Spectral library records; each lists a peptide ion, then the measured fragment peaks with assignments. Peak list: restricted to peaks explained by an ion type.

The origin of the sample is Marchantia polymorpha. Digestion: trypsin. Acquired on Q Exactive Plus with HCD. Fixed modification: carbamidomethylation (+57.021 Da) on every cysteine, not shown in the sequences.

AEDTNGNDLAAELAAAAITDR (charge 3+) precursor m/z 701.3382
[102.055,2517] E immonium
[115.086,731] int(AA-CO)
[143.081,1359] int(AA)
[157.133,483] int(LA-CO)
[173.092,1593] a2
[175.119,4084] y1
[185.128,1232] int(LA)
[201.086,4372] b2
[214.117,475] int(AAA)
[215.138,579] int(IT)
[217.082,685] int(DT)
[243.133,469] int(EL)
[256.165,464] int(LAA)
[272.123,1007] int(AAE)
[285.154,336] int(AAAA)
[290.145,995] y2
[314.170,715] int(AEL)
[316.113,754] b3
[374.166,617] y3-NH3
[385.207,470] int(LAAE)
[391.192,2375] y3
[417.159,633] b4
[504.276,4863] y4
[531.201,439] b5
[575.314,7236] y5
[646.350,9037] y6
[717.387,9999] y7
[788.424,8158] y8
[800.264,474] b8-NH3
[817.293,1393] b8
[901.507,2309] y9
[912.363,443] b9-H2O
[913.353,759] b9-NH3
[930.376,1157] b9
[984.390,1222] b10-NH3
[1001.413,1929] b10
[1055.425,794] b11-NH3
[1072.447,1324] b11
[1101.591,1034] y11
[1172.614,552] y12
[1183.483,847] b12-H2O
[1184.474,1187] b12-NH3
[1201.493,3911] b12
Match confidence: firm, 99%

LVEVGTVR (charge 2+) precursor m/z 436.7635
[102.055,212] E immonium
[173.128,578] int(TV-CO)
[175.119,1340] y1
[183.113,706] int(TV-H2O)
[185.165,9413] a2
[201.123,859] int(TV)
[211.108,239] int(VE-H2O)
[213.159,3352] b2
[229.118,809] int(VE)
[257.161,221] y2-NH3
[274.186,306] y2
[342.202,760] b3
[375.232,212] y3
[414.241,255] y4-H2O
[415.229,308] y4-NH3
[432.255,2956] y4
[531.324,3015] y5
[642.356,976] y6-H2O
[660.366,9999] y6
[759.435,1355] y7
Match confidence: firm, 99%

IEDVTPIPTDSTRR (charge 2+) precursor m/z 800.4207
[112.087,808] R-NH3 immonium
[175.119,3970] y1
[183.149,734] int(PI-CO)
[201.123,547] int(VT)
[211.143,494] int(PI)
[215.139,923] a2
[243.134,807] b2
[294.182,430] int(TPI-H2O)
[298.141,638] int(DVT-H2O)
[312.192,510] int(TPI)
[314.135,589] int(PTD)
[316.149,768] int(DVT)
[358.159,2986] b3
[416.716,1957] y7^2
[429.234,886] a4
[445.193,739] int(EDVT)
[457.227,929] b4
[502.279,518] y4-NH3
[519.299,8212] y4
[521.784,4295] y9^2
[524.271,1432] int(PIPTD)
[540.269,1203] b5-H2O
[558.271,1649] b5
[572.306,1838] y10^2
[612.836,858] y11-H2O^2
[616.313,607] y5-H2O
[621.842,9999] y11^2
[634.324,848] y5
[637.320,608] b6-H2O
[655.331,1052] b6
[679.355,4601] y12^2
[734.879,438] y13-H2O^2
[740.418,422] a7
[743.875,825] y13^2
[768.414,1692] b7
[791.413,3348] prec-H2O^2
[814.413,1447] y7-H2O
[815.395,2035] y7-NH3
[832.428,2299] y7
[1024.548,1905] y9-H2O
[1025.544,2510] y9-NH3
[1042.565,2680] y9
[1081.543,1360] b10
[1125.580,616] y10-H2O
[1126.582,754] y10-NH3
[1143.612,552] y10
[1425.713,621] b13
Match confidence: firm, 99%